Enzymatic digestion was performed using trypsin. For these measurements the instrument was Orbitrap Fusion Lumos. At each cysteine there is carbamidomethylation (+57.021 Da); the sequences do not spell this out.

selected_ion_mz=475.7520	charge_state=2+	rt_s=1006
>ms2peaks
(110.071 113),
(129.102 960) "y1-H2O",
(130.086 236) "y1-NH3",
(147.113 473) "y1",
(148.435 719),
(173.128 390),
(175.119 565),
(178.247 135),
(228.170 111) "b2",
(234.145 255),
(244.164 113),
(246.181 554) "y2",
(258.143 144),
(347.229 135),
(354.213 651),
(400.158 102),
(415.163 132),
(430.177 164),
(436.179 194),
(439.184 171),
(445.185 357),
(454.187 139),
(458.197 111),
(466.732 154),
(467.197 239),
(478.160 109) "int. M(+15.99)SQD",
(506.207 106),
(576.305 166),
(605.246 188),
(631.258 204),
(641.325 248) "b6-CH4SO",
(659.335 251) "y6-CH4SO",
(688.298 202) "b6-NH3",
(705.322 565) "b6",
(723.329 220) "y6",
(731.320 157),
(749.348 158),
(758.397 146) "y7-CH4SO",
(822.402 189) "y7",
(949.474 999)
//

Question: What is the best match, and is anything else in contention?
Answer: KVM(+15.99)SQDVK
Confidence: secure
Close rivals: -

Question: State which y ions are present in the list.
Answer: y1, y2, y6 and y7.

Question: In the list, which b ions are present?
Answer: b2 and b6.

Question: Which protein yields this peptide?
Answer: Moesin/ezrin/radixin homolog 1 (g.1093, A0A1B6GWG0, Cuerna arida), residues 79 to 86 (shared; other genes: 2).